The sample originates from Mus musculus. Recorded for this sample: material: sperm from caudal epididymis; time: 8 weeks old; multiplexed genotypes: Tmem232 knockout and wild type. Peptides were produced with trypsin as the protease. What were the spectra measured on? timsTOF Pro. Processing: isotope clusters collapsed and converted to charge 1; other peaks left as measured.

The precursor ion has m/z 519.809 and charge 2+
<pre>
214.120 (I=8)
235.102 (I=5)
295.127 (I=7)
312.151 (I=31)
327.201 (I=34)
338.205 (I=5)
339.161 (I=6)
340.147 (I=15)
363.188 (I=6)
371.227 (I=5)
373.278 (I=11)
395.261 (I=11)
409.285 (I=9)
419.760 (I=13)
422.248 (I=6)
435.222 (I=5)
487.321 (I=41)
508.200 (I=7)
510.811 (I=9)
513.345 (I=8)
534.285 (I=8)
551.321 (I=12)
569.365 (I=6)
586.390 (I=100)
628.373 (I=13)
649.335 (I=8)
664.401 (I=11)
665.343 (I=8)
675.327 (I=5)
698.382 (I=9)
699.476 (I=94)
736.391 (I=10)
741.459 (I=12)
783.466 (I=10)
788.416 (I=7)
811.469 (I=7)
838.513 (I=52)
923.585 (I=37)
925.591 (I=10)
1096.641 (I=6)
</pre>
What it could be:
1) DQ[-17.0265]LIVNLLK [70%]
2) another sequence or form [30%]
Precursor neutral mass: 1037.603 Da
Peak identities: 312.151 = a3, 327.201 = int IVN, 338.205 = int Q[-17.0265]LI, 340.147 = b3, 373.278 = y3, 435.222 = b4-H2O, 487.321 = y4, 510.811 = precursor-H2O²⁺, 534.285 = b5-H2O, 569.365 = y5-NH3, 586.390 = y5, 699.476 = y6, 923.585 = y8